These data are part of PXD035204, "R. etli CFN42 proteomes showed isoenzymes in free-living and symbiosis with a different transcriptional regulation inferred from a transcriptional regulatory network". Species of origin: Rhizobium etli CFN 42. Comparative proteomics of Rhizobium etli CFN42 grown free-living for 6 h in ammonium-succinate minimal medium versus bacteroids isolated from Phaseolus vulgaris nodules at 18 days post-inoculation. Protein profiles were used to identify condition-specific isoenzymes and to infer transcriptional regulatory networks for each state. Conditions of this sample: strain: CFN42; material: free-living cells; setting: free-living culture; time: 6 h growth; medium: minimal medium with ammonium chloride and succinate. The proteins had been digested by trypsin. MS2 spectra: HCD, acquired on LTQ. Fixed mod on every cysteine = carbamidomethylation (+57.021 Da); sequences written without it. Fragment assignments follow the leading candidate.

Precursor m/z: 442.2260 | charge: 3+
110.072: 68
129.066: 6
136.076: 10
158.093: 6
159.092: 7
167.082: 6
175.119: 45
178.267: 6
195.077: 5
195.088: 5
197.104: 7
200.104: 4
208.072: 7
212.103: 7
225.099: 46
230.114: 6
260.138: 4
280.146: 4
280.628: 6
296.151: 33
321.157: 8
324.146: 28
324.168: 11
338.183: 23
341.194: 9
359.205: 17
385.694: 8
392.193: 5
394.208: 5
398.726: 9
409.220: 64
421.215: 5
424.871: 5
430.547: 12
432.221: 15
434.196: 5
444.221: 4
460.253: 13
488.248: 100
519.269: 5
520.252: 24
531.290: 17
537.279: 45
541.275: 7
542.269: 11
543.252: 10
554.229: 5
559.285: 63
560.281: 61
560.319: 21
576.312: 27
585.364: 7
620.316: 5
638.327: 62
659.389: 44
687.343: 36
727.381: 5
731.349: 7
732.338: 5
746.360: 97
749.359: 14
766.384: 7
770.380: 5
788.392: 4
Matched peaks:
136.076,imm Y
158.093,y1-NH3
175.119,y1
200.104,int AQ
212.103,int QT-H2O
230.114,int QT
280.146,b5^2
321.157,y2-NH3
338.183,y2
341.194,b3-H2O
359.205,b3
385.694,b7-H2O^2
392.193,y3-NH3
409.220,y3
460.253,a4
488.248,b4
519.269,y4-H2O
520.252,y4-NH3
531.290,a5
537.279,y4
541.275,b5-H2O
559.285,b5
620.316,y5-H2O
638.327,y5
687.343,b6
749.359,y6-NH3
766.384,y6
770.380,b7-H2O
788.392,b7
Match: RTTEAQTQAYR [high]
Chemical formula: C54H89N19O20; Calculated mass: 1323.6531 Da; Intensity explained: 51%; Protein: Hypothetical conserved protein (RHE_CH00833, Q2KBZ2); Order not fixed by the main ion series: R1-T3